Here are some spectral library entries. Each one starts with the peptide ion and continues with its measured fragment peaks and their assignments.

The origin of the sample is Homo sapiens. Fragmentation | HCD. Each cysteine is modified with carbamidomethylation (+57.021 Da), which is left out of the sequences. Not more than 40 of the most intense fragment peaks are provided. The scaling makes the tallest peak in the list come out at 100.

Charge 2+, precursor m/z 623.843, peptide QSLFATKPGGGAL
    120.08=42.8 imm(F)
    126.06=4.4
    129.10=7.1
    132.10=5.7 y1
    170.09=10.8
    171.08=8.8
    180.08=10.7
    188.10=5.9 a2
    198.09=25.5 b2-H2O
    199.07=6.1 b2-NH3
    212.10=5.0 int(PGG)
    216.10=14.6 b2
    230.15=6.7 int(TK)
    233.16=4.9
    248.14=4.3
    266.15=6.7
    269.12=8.0 int(PGGG)
    293.16=11.6
    294.14=8.0
    311.17=21.2 b3-H2O
    312.16=12.6
    329.18=16.2 b3
    340.16=27.4 int(PGGGA)
    430.24=9.7
    431.23=7.4
    453.25=5.2
    458.24=10.9 b4-H2O
    459.22=9.6 b4-NH3
    468.26=10.9
    471.26=100.0 y6
    529.28=7.5 b5-H2O
    569.30=6.4
    599.35=20.5 y7
    612.31=6.7
    614.84=15.3 precursor-H2O²⁺
    700.40=28.4 y8
    753.43=4.4 y9-H2O
    771.44=35.6 y9
    918.50=24.0 y10
    1031.59=8.1 y11
P(correct): 0.99

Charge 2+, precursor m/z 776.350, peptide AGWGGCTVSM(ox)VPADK
    120.08=32.7
    129.10=15.2 y1-H2O
    130.09=6.7 y1-NH3
    132.08=15.3
    136.08=46.1
    147.11=6.1 y1
    159.09=51.6 imm(W)
    185.09=6.3
    213.09=26.8
    216.11=19.2
    235.14=14.7
    244.11=15.1
    248.16=20.0
    253.12=6.9
    262.14=12.7 y2
    270.12=7.4
    284.13=8.1 int(PAD)
    312.16=7.3
    319.20=16.5
    326.16=6.1
    344.17=24.1
    376.15=23.3
    430.23=100.0 y4
    459.22=48.2
    465.20=15.1
    466.27=7.6
    529.30=13.4 y5
    530.26=13.6
    565.27=6.4
    631.31=13.4
    699.37=8.0 y7-CH4SO
    747.41=17.8
    759.40=22.2
    763.37=29.3 y7
    963.49=13.4 y9
    1045.52=14.9
    1046.50=7.0
    1116.54=17.8 y11-CH4SO
    1123.51=6.2 y10
    1180.54=30.4 y11
P(correct): 0.99

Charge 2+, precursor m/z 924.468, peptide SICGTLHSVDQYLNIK
    129.10=46.3 y1-H2O
    130.09=37.3 y1-NH3
    133.04=48.2 imm(C(cam))
    136.08=48.4 imm(Y)
    147.11=80.0 y1
    173.13=68.7 a2
    183.11=34.7 b2-H2O
    201.12=53.0 b2
    228.13=37.4 int(LN)
    254.15=50.5
    255.17=48.7
    260.20=74.4 y2
    341.18=64.6
    374.24=96.0 y3
    487.32=38.7 y4
    544.27=59.6
    681.31=43.7 b12²⁺
    740.89=66.9
    744.39=41.4 y13²⁺
    769.36=56.0 b7
    824.41=81.5 y14²⁺
    871.95=53.8 y15-H2O²⁺
    891.47=57.3
    893.47=59.5 y7
    915.46=44.3 precursor-H2O²⁺
    1015.52=44.9
    1070.51=72.2 b10
    1079.58=100.0 y9
    1080.56=52.9
    1137.56=45.3
    1198.56=65.2 b11
    1199.58=39.3
    1216.64=95.5 y10
    1217.62=71.5
    1289.67=77.3
    1361.64=57.4 b12
    1474.68=55.0 b13
    1480.75=81.1
    1505.73=51.7
    1588.73=52.3 b14
P(correct): 0.99

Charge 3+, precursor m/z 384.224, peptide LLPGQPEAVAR
    101.07=32.8 imm(Q)
    102.06=12.6 imm(E)
    120.08=44.3
    129.10=11.9
    136.08=15.7
    141.10=21.1
    143.12=11.3
    155.08=24.3 int(PG)
    169.10=23.4
    172.11=29.9
    175.12=50.1 y1
    197.13=16.1
    199.11=13.4 int(PE-CO)
    199.18=86.6 a2
    227.10=15.1 int(PE)
    227.17=24.3 b2
    238.12=14.7
    246.16=26.7 y2
    255.14=32.3
    272.17=16.1
    283.14=76.4 int(PGQ)
    306.68=21.9
    309.15=11.5
    321.68=24.4 y6²⁺
    323.69=12.4
    337.19=12.1
    345.22=24.8 y3
    376.71=12.6 y7-H2O²⁺
    377.22=15.5
    380.23=11.5
    408.22=12.5
    416.26=76.8 y4
    426.24=14.3
    444.26=29.4
    515.29=38.6
    527.29=12.1 y5-H2O
    545.30=25.2 y5
    612.34=36.5
    642.36=100.0 y6
    827.43=23.1 y8
P(correct): 0.99

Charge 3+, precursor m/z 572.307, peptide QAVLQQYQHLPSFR
    120.08=8.6 imm(F)
    129.10=12.0
    136.08=26.2 imm(Y)
    154.10=4.5
    155.08=11.1
    172.11=13.0 a2
    175.12=8.0 y1
    182.09=9.7 b2-H2O
    185.16=4.8
    200.10=9.7 b2
    223.08=8.7
    242.15=11.7 int(LQ)
    254.15=4.3
    282.14=7.4 b3-NH3
    299.17=7.9 b3
    346.67=6.9
    506.27=100.0 y4
    522.30=4.1 b5-H2O
    539.78=10.3 b9-H2O²⁺
    560.63=4.6
    562.30=6.4
    563.82=11.4
    566.30=22.1 precursor-H2O³⁺
    579.30=4.4 y9-H2O²⁺
    579.79=18.3 y9-NH3²⁺
    588.30=14.0 y9²⁺
    619.36=33.5 y5
    635.31=4.4
    643.32=18.5 y10-H2O²⁺
    643.82=33.8 y10-NH3²⁺
    650.36=12.1 b6-H2O
    652.33=8.6 y10²⁺
    692.34=4.7
    708.88=22.0 y11²⁺
    756.42=32.1 y6
    758.41=8.8 y12²⁺
    806.46=10.5
    884.47=19.2 y7
    941.49=16.6 b8-H2O
    1047.55=15.1 y8
P(correct): 0.99

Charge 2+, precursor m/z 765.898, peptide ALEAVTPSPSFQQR
    136.08=7.5
    157.13=18.2 a2
    175.12=9.8 y1
    185.13=30.8 b2
    201.09=6.9 int(EA)
    201.12=6.7 int(VT)
    242.15=4.5
    272.17=10.0
    300.16=4.4 int(EAV)
    303.18=4.4 y2
    314.17=25.3 b3
    371.19=8.3
    385.21=32.5 b4
    439.25=5.3
    456.28=7.7 a5
    468.24=4.7
    473.74=6.3 y8²⁺
    484.27=8.0 b5
    486.25=5.2
    492.29=6.1
    524.26=5.8 y9²⁺
    585.32=7.3 b6
    697.77=4.6
    698.27=6.5
    706.78=6.4
    707.27=6.5
    712.78=4.5
    719.78=5.1
    720.28=7.2
    721.78=6.6
    735.29=5.3
    756.88=5.1
    762.39=11.8 y6
    849.41=5.5
    946.47=100.0 y8
    958.49=4.9
    1003.50=8.4
    1047.52=54.7 y9
    1049.51=6.3
    1146.59=11.8 y10
P(correct): 0.99